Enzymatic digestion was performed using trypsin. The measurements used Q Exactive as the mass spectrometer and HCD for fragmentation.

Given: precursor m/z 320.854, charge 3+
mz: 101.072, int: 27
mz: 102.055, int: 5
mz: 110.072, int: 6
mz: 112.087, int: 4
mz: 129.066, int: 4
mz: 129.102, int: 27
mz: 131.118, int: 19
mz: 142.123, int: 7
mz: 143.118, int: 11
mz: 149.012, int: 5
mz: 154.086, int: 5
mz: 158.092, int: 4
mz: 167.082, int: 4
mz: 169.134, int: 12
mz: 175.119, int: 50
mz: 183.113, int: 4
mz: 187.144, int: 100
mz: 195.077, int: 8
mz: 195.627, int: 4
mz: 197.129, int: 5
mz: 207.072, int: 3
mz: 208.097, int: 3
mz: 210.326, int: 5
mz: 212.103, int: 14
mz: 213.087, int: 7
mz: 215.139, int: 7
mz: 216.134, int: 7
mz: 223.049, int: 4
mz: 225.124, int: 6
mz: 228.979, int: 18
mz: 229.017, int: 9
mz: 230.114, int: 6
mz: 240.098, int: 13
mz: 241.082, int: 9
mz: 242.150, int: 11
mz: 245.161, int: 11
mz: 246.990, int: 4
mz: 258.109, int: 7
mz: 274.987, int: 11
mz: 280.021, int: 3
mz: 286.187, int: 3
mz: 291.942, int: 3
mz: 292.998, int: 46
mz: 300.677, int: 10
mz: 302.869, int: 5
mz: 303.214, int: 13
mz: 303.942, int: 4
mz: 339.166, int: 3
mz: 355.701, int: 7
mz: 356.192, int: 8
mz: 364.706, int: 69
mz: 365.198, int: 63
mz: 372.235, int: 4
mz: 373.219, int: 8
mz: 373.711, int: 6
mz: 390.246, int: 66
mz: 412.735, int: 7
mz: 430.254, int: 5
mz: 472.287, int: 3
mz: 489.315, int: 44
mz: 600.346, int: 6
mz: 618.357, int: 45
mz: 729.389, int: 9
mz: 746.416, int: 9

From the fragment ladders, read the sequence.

The precursor sits at m/z 320.854 with charge 3+, so the neutral mass is 959.540 Da.

y series | from C-terminus | start H2O + H+ (19.018):
y1 175.119: +156.101 = R
y2 303.214: +128.095 = K
y3 390.246: +87.032 = S
y4 489.315: +99.069 = V
y5 618.357: +129.042 = E
y6 746.416: +128.059 = Q
From the last y ion to the whole peptide (MH+): 214.13 = perhaps L/I + T (order unknown)

What the steps support is <gap 214.13>QEVSKR; they leave the rest open.

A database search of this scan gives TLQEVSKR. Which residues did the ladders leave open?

The gap of 214.13 is TL, calculated 214.132.
Its calculated mass is 959.540 Da, and the precursor gives 959.540.

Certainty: very strong
Interpreted peaks: immonium Q (101.072); immonium E (102.055); immonium R-NH3 (112.087); y1-NH3 (158.092); y1 (175.119); a2 (187.144); y3^2+ (195.627); b2-H2O (197.129); b2 (215.139); int SK (216.134); int QE-CO (230.114); int QE-H2O (240.098); int LQ (242.150); y4^2+ (245.161); int QE (258.109); y2-NH3 (286.187); y5-H2O^2+ (300.677); y2 (303.214); y6-H2O^2+ (364.706); y6-NH3^2+ (365.198); y3-H2O (372.235); y3-NH3 (373.219); y6^2+ (373.711); y3 (390.246); y7^2+ (430.254); y4-NH3 (472.287); y4 (489.315); y5-H2O (600.346); y5 (618.357); y6-NH3 (729.389); y6 (746.416)